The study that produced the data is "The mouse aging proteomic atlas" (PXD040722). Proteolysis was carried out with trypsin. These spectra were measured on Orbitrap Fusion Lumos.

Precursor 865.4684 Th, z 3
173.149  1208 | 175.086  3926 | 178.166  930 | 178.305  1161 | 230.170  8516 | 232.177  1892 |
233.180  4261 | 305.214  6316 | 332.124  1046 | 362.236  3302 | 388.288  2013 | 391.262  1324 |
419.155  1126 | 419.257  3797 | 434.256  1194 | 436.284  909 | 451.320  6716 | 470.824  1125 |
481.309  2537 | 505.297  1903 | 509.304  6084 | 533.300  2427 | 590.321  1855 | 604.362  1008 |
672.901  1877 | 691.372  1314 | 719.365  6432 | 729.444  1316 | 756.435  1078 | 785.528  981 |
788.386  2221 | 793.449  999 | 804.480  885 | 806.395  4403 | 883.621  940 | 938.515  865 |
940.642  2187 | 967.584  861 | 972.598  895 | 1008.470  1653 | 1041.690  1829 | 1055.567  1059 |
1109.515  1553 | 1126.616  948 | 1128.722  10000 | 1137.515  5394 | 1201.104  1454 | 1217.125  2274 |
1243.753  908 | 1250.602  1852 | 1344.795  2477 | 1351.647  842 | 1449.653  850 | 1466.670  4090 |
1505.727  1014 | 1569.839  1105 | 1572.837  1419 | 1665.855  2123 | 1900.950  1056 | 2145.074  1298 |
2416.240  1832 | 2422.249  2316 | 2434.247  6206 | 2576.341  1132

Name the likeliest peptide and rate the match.
[+304.2071]-NNGESW[+15.9949]ELTDSTGK[+304.2071]K[+304.2071] (high)

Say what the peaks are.
305.21 (whole tag), 332.12 (internal W[+15.9949]E), 391.26 (a1), 419.16 (internal ESW[+15.9949]), 419.26 (b1), 451.32 (y1), 470.82 (y3++), 533.30 (b2), 590.32 (b3), 672.90 (y7++), 691.37 (a4), 719.37 (b4), 729.44 (y8++), 788.39 (b5-H2O), 806.40 (b5), 883.62 (y2), 938.52 (y11++), 940.64 (y3), 1008.47 (b6), 1041.69 (y4), 1109.52 (a7), 1128.72 (y5), 1137.52 (b7), 1243.75 (y6), 1250.60 (b8), 1344.80 (y7), 1351.65 (b9), 1449.65 (b10-NH3), 1466.67 (b10)